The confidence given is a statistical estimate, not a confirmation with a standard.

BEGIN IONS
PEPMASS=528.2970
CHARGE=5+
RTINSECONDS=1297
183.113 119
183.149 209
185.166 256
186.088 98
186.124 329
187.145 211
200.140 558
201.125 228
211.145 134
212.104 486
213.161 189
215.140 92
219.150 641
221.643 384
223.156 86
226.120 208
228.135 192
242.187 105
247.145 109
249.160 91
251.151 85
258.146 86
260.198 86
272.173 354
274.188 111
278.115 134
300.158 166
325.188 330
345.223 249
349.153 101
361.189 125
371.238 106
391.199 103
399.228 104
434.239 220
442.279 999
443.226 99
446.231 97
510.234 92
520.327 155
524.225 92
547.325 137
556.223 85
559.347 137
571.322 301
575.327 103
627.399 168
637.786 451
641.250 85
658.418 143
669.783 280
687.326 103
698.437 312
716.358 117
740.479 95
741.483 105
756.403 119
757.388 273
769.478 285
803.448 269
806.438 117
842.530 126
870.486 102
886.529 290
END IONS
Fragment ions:
y4: 442.28
y4++: 221.64
b3: 325.19
y7: 698.44
y8: 769.48
y3: 345.22
a2: 183.15
y6: 627.40
b2: 211.15
y14++: 756.40
y2: 274.19
int. NIY: 391.20
int. YNA: 349.15
int. ENKA: 443.23
Best match: LPNIYNALKVNQEENKAAGKPAVR
Confidence: high, 90%
Error: +3.3 ppm; Bond coverage: 9 of 23; Source protein: ATP synthase subunit beta (atpD, A0A0K2G7Z8); Location: 23-46; Organism: Nitrospira moscoviensis; Measured neutral mass: 2636.449 Da

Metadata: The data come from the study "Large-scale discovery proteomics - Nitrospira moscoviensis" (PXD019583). The biological material was derived from Nitrospira moscoviensis. Sample details: strain: M-1; genome: NZ_CP011801.1; material: cells; medium: NOB mineral salts medium with nitrite; setting: membrane bioreactor, steady state; extract: membrane protein fraction (DDM solubilised). Proteins were proteolysed with trypsin. These spectra were measured on Q Exactive.